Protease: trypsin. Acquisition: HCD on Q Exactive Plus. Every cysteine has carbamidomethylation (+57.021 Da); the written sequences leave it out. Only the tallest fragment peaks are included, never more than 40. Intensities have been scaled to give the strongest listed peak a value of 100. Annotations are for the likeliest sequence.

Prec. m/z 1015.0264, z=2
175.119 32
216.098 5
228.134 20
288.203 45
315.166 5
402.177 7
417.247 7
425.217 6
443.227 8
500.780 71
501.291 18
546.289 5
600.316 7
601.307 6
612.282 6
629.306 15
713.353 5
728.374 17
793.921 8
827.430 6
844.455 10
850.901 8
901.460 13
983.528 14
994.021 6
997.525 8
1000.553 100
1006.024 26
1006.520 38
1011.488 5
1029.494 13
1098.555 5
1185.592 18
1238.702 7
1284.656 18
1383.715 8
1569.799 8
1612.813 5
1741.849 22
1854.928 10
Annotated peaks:
* 175.119 = y_1 +R
* 288.203 = y_2 +L
* 417.247 = y_3 +E
* 546.289 = y_4 +E
* 1000.553 = y_8
* 500.780 = y_8 2+
* 793.921 = y_13 2+
* 901.460 = y_15 2+ +SQ
* 228.134 = b_2 +VQ
* 315.166 = b_3 +S
* 443.227 = b_4 +Q
* 629.306 = b_5 +W
* 728.374 = b_6 +V
* 827.430 = b_7 +V
* 1029.494 = b_9 +SD
* 1612.813 = b_14
* 1741.849 = b_15 +E
* 1854.928 = b_16 +L
* 983.528 = y_8-NH3
* 1098.555 = y_9-NH3
* 1185.592 = y_10-NH3
* 1284.656 = y_11-NH3
* 1383.715 = y_12-NH3
* 1569.799 = y_13-NH3
* 425.217 = b_4-H2O
* 612.282 = b_5-NH3
* 1011.488 = b_9-H2O
* 601.307 = a_5
* 1006.024 = parent-H2O 2+
* 1006.520 = parent-NH3 2+
* 216.098 = int QS
* 402.177 = int SQW
Best match: VQSQWVVSDGQLREELR - secure, 99%
Mods: none; Monoisotopic mass: 2028.0389 Da; Intensity explained: 89%; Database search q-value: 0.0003